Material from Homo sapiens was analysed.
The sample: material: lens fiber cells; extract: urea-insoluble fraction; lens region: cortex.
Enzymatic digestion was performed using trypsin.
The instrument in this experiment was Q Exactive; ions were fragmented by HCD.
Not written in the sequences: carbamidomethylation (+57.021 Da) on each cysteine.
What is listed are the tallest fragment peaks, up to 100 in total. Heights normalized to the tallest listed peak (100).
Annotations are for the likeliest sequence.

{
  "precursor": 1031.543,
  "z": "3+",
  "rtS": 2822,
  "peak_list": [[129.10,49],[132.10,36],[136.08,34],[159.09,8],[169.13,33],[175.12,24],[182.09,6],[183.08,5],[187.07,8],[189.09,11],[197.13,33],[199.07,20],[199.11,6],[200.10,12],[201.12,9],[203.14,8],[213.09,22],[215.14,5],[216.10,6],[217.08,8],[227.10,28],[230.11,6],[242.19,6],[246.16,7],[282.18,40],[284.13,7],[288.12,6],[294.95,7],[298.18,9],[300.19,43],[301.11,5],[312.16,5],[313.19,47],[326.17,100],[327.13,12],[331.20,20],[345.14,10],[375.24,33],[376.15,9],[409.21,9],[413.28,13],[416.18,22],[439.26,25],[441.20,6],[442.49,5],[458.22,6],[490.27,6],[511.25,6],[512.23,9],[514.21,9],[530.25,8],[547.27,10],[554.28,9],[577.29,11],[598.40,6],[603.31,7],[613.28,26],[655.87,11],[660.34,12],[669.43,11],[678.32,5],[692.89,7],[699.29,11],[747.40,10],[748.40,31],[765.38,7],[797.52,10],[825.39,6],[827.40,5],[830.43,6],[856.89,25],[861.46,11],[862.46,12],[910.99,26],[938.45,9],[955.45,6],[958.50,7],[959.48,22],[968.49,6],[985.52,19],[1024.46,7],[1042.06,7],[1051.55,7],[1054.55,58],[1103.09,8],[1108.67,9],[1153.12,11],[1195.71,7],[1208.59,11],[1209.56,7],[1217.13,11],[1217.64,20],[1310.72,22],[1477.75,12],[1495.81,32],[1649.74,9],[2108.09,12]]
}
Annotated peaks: 132.10 -> y1, 203.14 -> y2, 331.20 -> y3, 547.27 -> y5, 985.52 -> y9, 201.12 -> b2, 300.19 -> b3, 413.28 -> b4, 598.40 -> b6, 669.43 -> b7, 797.52 -> b8, 1108.67 -> b11, 1195.71 -> b12, 1310.72 -> b13, 655.87 -> b13(2+), 1495.81 -> b15, 748.40 -> b15(2+), 861.46 -> b17(2+), 910.99 -> b18(2+), 2108.09 -> b21, 1054.55 -> b21(2+), 1217.13 -> b24(2+), 313.19 -> y3-H2O, 530.25 -> y5-NH3, 968.49 -> y9-NH3, 282.18 -> b3-H2O, 284.13 -> internal GEP, 288.12 -> internal TGE, 301.11 -> internal N[Deamidated]GQ, 312.16 -> internal PDV, 326.17 -> internal PEV, 327.13 -> internal N[Deamidated]TQ-H2O, 345.14 -> internal N[Deamidated]TQ, 416.18 -> internal N[Deamidated]TQA, 439.26 -> internal PVEL, 458.22 -> internal LN[Deamidated]TQ, 514.21 -> internal PDVSN[Deamidated], 554.28 -> internal PVELN[Deamidated], 613.28 -> internal PEVTGE, 1217.64 -> b24(2+) 13C
Match: LSVLKGAKPDVSN[Deamidated]GQPEVTGEPVELN[Deamidated]TQAL - highly likely, 95%
Modifications: deamidation on N13 and deamidation on N26
Formula: C134H222N34O49
Explained intensity: 53%
Stretches of unproven order: L1-S2, K5-G6, P9-V11, G14-Q15, P16-E17, T19-E21, P22-E24, N26-T27